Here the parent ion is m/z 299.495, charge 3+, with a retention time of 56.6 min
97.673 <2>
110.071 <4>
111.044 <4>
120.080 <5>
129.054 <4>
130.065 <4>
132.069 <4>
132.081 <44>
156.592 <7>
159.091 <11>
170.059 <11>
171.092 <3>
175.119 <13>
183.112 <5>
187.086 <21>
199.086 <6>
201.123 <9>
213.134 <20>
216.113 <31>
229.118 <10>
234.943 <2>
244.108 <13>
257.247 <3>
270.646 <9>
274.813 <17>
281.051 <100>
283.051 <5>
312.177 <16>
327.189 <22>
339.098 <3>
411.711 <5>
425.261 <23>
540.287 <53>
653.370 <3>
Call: GWIDLHR [99%]
PTMs: none
Explained intensity: 50%
Bond coverage: 5 of 6
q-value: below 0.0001
Observed mass: 895.463 Da
Order taken from the database: G1-W2
Peak identities:
immonium H 110.071
y2²⁺ 156.592
immonium W 159.091
y1 175.119
internal-ID-CO 201.123
y3²⁺ 213.134
a2 216.113
internal-ID 229.118
b2 244.108
y4²⁺ 270.646
y2 312.177
y5²⁺ 327.189
y3 425.261
y4 540.287
y5 653.370

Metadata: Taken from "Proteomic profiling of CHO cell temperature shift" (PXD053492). The sample is from Cricetulus griseus. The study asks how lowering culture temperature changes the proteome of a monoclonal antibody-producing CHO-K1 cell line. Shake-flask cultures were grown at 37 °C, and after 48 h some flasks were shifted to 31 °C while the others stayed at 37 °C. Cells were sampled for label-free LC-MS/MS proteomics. Sample details: strain: CHO-K1 (monoclonal antibody producing); material: cells; medium: SFM-II; treatment: 37 °C (no shift). For digestion, trypsin was used. MS2 spectra: HCD, acquired on Orbitrap Eclipse.